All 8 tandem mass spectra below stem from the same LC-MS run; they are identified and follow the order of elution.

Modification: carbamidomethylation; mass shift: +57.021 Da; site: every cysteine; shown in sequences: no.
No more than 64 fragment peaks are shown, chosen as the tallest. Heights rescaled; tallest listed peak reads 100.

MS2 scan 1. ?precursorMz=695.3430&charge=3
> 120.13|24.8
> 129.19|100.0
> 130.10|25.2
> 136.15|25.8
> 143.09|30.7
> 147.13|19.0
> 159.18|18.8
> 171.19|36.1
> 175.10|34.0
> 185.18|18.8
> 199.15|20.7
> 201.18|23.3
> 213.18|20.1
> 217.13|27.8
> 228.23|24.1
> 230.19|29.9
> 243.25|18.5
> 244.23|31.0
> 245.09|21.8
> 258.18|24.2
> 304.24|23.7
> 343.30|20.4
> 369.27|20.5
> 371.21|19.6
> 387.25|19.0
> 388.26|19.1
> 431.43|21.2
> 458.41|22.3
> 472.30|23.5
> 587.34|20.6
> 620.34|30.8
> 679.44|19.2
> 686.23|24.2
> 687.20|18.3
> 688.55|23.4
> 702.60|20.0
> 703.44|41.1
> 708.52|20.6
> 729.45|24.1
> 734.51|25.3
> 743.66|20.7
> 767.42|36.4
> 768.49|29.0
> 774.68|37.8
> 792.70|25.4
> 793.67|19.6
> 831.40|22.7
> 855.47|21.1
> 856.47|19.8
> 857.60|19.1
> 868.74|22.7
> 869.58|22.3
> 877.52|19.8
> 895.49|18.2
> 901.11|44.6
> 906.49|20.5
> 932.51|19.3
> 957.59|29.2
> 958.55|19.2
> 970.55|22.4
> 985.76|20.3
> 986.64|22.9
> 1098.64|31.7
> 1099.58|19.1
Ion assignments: y1 +K at 147.13 | y4 +GVK at 431.43 | y6 +YN at 708.52 | y7 +M[Oxidation] at 855.47 | y8 +D at 970.55 | y9 +Q at 1098.64 | y11++ +CV at 679.44 | y12++ +Q at 743.66 | y15++ +SEV at 901.11 | y16++ +L at 957.59 | b2 +LG at 171.19 | b4 +LS at 371.21 | y1-H2O at 129.19 | y2-NH3 at 258.18 | a2 at 143.09 | a5 at 472.30 | immonium Y at 136.15 | y9 isotope at 1099.58
Call: LGLSEVQCVQDM[Oxidation]YNGVKK (high, 99%)

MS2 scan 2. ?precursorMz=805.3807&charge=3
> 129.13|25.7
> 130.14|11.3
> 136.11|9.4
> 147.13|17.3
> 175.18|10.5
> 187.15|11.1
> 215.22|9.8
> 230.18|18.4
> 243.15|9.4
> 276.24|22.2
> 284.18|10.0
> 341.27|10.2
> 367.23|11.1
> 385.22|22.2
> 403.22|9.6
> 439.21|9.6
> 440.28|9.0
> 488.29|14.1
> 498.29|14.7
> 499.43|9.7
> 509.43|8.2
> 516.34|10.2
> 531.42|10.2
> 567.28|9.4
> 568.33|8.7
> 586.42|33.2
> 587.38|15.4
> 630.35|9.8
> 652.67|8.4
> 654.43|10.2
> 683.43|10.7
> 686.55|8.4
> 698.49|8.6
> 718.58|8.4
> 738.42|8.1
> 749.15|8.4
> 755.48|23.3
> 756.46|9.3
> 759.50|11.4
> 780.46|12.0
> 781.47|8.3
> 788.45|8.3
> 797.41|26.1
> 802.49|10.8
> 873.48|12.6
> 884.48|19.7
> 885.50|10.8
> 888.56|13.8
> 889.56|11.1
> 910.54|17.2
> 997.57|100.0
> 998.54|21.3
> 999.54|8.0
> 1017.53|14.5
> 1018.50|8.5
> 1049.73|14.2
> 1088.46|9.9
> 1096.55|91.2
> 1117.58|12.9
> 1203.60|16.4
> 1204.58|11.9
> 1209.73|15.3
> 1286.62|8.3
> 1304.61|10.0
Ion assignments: y1 +K at 147.13 | y6 at 698.49 | y7 +G at 755.48 | y8 +E at 884.48 | y9 +L at 997.57 | b6 at 630.35 | b7 +E at 759.50 | b8 +E at 888.56 | b9 +E at 1017.53 | b9++ at 509.43 | b10 +A at 1088.46 | b11 +D at 1203.60 | b12 +T at 1304.61 | b19++ at 1049.73 | y1-H2O at 129.13 | y7-NH3 at 738.42 | b12-H2O at 1286.62 | y7 isotope at 756.46 | y8 isotope at 885.50 | y9 isotope at 998.54 | b9 isotope at 1018.50 | b11 isotope at 1204.58
Call: GDSRLTEEEADTILEGHEDVAK (high, 99%)

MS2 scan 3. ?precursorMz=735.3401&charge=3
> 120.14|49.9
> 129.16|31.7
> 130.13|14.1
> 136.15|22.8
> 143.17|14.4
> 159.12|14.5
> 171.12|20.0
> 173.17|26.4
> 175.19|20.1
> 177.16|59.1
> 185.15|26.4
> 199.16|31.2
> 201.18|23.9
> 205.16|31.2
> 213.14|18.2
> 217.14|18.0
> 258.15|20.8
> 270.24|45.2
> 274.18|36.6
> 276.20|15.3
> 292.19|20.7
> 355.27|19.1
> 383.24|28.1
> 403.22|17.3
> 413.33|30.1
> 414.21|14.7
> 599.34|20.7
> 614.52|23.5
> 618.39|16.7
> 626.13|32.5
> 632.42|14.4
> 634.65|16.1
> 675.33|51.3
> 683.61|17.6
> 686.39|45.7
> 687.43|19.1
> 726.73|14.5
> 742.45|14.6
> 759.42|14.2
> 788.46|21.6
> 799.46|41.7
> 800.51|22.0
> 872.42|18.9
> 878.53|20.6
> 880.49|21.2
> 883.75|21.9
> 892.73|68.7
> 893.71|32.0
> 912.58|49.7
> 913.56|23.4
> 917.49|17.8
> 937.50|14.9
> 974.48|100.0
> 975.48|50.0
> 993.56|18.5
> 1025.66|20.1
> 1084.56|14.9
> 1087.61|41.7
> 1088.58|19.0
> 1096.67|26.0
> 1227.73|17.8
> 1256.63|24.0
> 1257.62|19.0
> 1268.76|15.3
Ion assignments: y2 +EK at 276.20 | y3 +H at 413.33 | y4 +W at 599.34 | y5 +S at 686.39 | y6 +L at 799.46 | y7 +L at 912.58 | y8 +I at 1025.66 | y9 +A at 1096.67 | y10 +C at 1256.63 | y15++ at 892.73 | b2 +GF at 205.16 | b3 +S at 292.19 | y1-H2O at 129.16 | y2-H2O at 258.15 | b3-H2O at 274.18 | b4-H2O at 403.22 | a2 at 177.16 | immonium F at 120.14 | immonium W at 159.12 | y5 isotope at 687.43 | y7 isotope at 913.56 | y10 isotope at 1257.62
Call: GFSEPSDNNCAILLSWHEK (high, 99%)

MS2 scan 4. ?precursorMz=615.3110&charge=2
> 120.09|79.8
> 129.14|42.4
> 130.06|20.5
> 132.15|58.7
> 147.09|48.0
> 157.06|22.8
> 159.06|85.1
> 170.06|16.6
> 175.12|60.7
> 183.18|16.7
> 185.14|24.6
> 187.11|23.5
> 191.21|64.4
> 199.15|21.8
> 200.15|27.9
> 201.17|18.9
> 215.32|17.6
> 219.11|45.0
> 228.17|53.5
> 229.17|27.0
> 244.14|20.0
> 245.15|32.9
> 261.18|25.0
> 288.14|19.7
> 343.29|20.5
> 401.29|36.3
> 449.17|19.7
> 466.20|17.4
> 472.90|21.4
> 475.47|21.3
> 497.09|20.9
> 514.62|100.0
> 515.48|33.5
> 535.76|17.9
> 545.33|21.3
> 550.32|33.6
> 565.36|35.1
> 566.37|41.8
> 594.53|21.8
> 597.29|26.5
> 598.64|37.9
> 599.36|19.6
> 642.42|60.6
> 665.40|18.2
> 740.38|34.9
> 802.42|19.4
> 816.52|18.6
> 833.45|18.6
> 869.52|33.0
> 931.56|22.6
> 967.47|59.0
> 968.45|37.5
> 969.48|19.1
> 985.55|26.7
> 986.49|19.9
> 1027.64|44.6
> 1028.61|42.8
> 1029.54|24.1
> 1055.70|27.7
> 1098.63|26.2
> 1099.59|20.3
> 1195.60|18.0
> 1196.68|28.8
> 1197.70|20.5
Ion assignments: y1 +I at 132.15 | y2 +L at 245.15 | y8 at 869.52 | y9 +W at 1055.70 | b2 +SS at 175.12 | b9 at 985.55 | b10 +L at 1098.63 | b2-H2O at 157.06 | b3-H2O at 343.29 | b9-H2O at 967.47 | a2 at 147.09 | y7 or b6 at 740.38 | immonium W at 159.06 | b9-H2O isotope at 968.45 | b9 isotope at 986.49 | b10 isotope at 1099.59
Call: SSWELHTGSLI (high, 99%)

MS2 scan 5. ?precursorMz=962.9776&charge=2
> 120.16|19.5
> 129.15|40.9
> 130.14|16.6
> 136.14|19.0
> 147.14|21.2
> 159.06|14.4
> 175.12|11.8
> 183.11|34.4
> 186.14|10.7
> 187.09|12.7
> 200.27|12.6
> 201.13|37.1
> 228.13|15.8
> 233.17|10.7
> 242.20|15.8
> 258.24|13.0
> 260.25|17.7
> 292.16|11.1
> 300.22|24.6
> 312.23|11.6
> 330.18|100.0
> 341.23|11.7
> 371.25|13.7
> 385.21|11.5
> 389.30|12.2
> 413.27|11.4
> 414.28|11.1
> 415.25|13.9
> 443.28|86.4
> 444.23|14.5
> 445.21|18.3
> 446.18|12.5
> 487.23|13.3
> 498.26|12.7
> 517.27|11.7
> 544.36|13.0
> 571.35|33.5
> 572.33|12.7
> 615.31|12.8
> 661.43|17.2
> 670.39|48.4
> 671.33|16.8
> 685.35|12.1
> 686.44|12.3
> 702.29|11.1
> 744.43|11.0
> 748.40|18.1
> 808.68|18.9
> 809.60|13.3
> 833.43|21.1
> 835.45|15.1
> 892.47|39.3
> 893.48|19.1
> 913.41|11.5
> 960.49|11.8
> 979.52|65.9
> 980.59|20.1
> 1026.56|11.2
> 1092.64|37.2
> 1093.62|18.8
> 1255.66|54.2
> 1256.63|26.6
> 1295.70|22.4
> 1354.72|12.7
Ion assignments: y1 +K at 147.14 | y2 +I at 260.25 | y3 +E at 389.30 | y4 +Q at 517.27 | y6 +GS at 661.43 | y7 +S at 748.40 | y8 +S at 835.45 | y9 +G at 892.47 | y10 +S at 979.52 | y11 +I at 1092.64 | y12 +Y at 1255.66 | y13 +V at 1354.72 | b2 +[Acetyl]-SA at 201.13 | b3 +E at 330.18 | b4 +I at 443.28 | b5 +Q at 571.35 | b6 +V at 670.39 | b7 +Y at 833.43 | y1-H2O at 129.15 | y2-H2O at 242.20 | y3-H2O at 371.25 | b2-H2O at 183.11 | b3-H2O at 312.23 | a4 at 415.25 | immonium Y at 136.14 | b4 isotope at 444.23 | b5 isotope at 572.33 | b6 isotope at 671.33 | y9 isotope at 893.48 | y10 isotope at 980.59 | y11 isotope at 1093.62 | y12 isotope at 1256.63
Call: [Acetyl]-SAEIQVYISGSSGSQEIK (high, 99%)

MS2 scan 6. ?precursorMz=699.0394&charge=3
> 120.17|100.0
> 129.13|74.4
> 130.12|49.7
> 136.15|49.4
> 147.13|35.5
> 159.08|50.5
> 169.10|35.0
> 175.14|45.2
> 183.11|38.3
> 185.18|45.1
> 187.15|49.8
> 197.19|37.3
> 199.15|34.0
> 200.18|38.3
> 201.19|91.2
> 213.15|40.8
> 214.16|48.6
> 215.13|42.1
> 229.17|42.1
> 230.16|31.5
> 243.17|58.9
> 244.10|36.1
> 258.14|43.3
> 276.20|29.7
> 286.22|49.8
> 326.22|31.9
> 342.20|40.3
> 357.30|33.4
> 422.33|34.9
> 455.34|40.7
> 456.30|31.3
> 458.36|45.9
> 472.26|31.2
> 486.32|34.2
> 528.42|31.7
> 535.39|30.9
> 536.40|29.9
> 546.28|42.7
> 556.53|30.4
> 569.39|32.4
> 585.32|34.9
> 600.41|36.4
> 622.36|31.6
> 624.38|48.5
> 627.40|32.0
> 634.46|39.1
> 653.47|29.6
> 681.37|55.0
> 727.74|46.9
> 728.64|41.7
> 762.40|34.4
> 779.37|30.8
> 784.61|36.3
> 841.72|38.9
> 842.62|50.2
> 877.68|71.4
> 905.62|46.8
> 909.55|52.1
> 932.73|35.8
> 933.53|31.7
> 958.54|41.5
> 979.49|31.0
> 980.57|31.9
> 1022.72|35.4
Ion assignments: y1 +K at 147.13 | y3 +FK at 422.33 | y4 +I at 535.39 | y5 +V at 634.46 | y6 +Q at 762.40 | y7 +F at 909.55 | y8 +L at 1022.72 | y13++ at 784.61 | y15++ +AD at 877.68 | b2 +VN at 214.16 | b3 +Q at 342.20 | b5 or b10-H2O++ at 528.42 | immonium F at 120.17
Call: VNQADISDTELFQVIFKK (high, 99%)

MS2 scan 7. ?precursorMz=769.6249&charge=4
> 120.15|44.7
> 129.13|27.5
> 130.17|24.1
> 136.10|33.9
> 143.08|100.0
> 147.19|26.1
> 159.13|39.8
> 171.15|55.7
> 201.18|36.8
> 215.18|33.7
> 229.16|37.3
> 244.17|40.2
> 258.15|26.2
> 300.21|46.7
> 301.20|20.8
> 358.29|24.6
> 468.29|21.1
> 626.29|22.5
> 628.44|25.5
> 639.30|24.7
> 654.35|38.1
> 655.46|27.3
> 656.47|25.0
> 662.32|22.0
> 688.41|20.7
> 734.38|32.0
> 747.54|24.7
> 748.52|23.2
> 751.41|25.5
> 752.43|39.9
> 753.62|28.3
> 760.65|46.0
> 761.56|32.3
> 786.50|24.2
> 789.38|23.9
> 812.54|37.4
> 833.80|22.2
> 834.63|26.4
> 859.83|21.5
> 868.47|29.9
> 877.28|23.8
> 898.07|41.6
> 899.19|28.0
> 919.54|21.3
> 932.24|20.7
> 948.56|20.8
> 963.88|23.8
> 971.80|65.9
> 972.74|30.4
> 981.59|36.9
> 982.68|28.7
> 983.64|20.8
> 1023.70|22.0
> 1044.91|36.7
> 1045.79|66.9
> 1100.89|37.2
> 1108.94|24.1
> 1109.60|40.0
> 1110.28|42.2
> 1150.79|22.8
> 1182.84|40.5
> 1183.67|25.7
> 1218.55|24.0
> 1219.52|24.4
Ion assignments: y1 +K at 147.19 | y7 at 919.54 | y12++ at 760.65 | y13++ +F at 833.80 | y14++ +Q at 898.07 | y16++ +FF at 1044.91 | y17++ +Q at 1108.94 | y18++ +M[Oxidation] at 1182.84 | y19++ +A at 1218.55 | y19+++ at 812.54 | b2 +AV at 171.15 | b3 +E at 300.21 | y1-H2O at 129.13 | y6-H2O at 786.50 | y12-H2O++ at 751.41 | a2 at 143.08 | y15++ or b16++ at 971.80 | immonium F at 120.15 | immonium W at 159.13
Call: AVELDLAM[Oxidation]QFFQFDRDVDDEKTWIK (high, 99%)

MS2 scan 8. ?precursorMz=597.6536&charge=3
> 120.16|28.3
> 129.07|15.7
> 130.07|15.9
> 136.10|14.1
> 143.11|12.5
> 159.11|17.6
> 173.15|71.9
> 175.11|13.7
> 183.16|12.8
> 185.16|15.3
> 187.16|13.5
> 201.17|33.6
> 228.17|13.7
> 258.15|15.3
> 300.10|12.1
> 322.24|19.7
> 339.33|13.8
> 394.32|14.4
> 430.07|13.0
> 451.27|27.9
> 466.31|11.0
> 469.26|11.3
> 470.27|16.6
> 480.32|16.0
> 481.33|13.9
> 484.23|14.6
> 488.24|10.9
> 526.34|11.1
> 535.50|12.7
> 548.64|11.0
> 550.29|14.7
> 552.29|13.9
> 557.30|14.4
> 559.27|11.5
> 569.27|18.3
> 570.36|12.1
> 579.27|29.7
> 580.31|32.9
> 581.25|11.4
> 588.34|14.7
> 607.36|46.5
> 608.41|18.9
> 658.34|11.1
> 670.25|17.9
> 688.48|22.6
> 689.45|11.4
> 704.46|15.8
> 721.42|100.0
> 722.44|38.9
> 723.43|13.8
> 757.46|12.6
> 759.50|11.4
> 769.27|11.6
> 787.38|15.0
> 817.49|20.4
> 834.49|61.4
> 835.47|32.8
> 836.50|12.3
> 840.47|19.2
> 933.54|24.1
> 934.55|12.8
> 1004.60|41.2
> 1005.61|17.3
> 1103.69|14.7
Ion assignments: y1 +R at 175.11 | y2 +F at 322.24 | y3 +E at 451.27 | y4 +V at 550.29 | y5 +G at 607.36 | y6 +N at 721.42 | y7 +L at 834.49 | y8 +V at 933.54 | y9 +A at 1004.60 | y10 +V at 1103.69 | y10++ at 552.29 | b2 +TV at 201.17 | b3 +G at 258.15 | b7 at 688.48 | b8 +V at 787.38 | b8++ at 394.32 | b9++ +A at 430.07 | y7-NH3 at 817.49 | b2-H2O at 183.16 | b6-H2O at 557.30 | b9-H2O at 840.47 | b10-H2O++ at 470.27 | a2 at 173.15 | immonium F at 120.16 | y5 isotope at 608.41 | b7 isotope at 689.45 | y6 isotope at 722.44 | y7 isotope at 835.47 | y8 isotope at 934.55 | y9 isotope at 1005.61
Call: TVGMGEIVAVLNGVEFR (high, 99%)

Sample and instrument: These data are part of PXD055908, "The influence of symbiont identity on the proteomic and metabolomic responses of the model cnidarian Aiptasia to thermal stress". The sample is from Exaiptasia diaphana. Sample conditions: material: host tissue fraction (symbionts removed). The digest was prepared with trypsin. Acquisition: HCD on Orbitrap Fusion Lumos. Low-resolution MS/MS; allow 0.5 m/z on fragment masses.